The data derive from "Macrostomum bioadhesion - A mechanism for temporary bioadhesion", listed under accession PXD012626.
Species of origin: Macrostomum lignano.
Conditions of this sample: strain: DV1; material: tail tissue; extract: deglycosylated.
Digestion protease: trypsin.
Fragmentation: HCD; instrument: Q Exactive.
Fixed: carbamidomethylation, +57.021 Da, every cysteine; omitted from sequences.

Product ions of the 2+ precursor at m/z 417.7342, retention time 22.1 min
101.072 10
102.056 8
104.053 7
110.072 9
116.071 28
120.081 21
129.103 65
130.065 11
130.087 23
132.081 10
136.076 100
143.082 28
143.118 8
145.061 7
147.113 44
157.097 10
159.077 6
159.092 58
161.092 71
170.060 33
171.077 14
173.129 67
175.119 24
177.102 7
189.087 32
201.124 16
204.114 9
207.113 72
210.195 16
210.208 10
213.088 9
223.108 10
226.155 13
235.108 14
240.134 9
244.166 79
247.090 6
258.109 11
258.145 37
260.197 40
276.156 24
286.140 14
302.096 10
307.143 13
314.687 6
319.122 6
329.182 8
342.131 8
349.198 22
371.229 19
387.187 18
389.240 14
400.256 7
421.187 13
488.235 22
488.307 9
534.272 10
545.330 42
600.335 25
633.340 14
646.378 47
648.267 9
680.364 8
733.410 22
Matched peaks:
147.113: y1
260.197: y2
389.240: y3
488.307: y4
545.330: y5
646.378: y6
733.410: y7
189.087: b2
129.103: y1-H2O
130.087: y1-NH3
371.229: y3-H2O
314.687: y6-H2O++
171.077: b2-H2O
161.092: a2
240.134: internal TGV-H2O
258.145: internal TGV
286.140: internal GVE
387.187: internal TGVE
102.056: imm. E
Peptide: TSTGVELK, 0.99
Modified residues: none
Chemical formula: C35H63N9O14
Precursor error: +5.3 ppm
Bonds covered: 7 of 7
Residues the ladder does not order: none